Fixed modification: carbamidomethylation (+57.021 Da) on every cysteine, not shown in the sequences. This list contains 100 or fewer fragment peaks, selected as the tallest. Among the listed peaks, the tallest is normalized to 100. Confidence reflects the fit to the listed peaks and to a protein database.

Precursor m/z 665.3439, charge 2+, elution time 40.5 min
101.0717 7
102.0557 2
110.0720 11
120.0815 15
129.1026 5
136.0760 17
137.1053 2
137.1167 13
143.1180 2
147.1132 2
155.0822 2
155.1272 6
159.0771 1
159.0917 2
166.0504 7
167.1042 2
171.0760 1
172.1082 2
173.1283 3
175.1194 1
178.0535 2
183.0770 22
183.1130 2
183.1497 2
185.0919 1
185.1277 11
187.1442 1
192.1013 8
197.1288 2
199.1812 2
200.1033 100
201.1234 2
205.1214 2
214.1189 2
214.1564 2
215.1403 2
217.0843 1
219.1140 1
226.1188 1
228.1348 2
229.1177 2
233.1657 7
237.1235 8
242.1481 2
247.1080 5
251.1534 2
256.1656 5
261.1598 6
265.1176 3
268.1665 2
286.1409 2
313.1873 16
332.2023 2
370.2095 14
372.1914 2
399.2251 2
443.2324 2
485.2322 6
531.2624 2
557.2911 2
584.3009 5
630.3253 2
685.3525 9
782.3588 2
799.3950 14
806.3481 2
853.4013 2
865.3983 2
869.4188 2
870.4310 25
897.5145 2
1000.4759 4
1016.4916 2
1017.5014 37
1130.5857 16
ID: AQIFANTVDNAR[+10.0083] (confident)
Elemental formula: C50[13C]6H90N14[15N]4O19
Error: +1.5 ppm
Backbone bonds with an ion: 10 of 11
Source protein: Keratin, type I cytoskeletal 18 (KRT18, P05783)
Position in protein: 138-149
Measured neutral mass: 1328.673 Da
Fragment assignments: 200.1033 [b2] | 1017.5014 [y9] | 870.4310 [y8] | 183.0770 [b2-17] | 313.1873 [b3] | 1130.5857 [y10] | 120.0815 [imm(F)] | 370.2095 [y3] | 799.3950 [y7] | 185.1277 [y1] | 685.3525 [y6] | 233.1657 [internal IF-28] | 101.0717 [imm(Q)] | 261.1598 [internal IF] | 485.2322 [y4] | 584.3009 [y5] | 256.1656 [y2] | 1000.4759 [y9-17] | 173.1283 [internal TV-28] | 214.1564 [internal QI-28] | 172.1082 [a2] | 201.1234 [internal TV] | 853.4013 [y8-17] | 443.2324 [b4-17] | 183.1130 [internal TV-18] | 242.1481 [internal QI] | 219.1140 [internal FA]

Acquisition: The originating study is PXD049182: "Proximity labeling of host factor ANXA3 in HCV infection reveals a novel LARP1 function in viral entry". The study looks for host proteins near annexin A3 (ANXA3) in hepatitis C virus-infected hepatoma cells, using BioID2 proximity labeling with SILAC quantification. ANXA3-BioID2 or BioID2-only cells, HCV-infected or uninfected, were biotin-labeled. Recorded for this sample: organism: Homo sapiens; hepatitis C virus; strain: Huh7.5; material: cell lysate streptavidin pull-down; extract: biotinylated proteins, streptavidin enrichment, in-gel trypsin digest. Protease: trypsin. How were the spectra acquired? On Q Exactive, using HCD.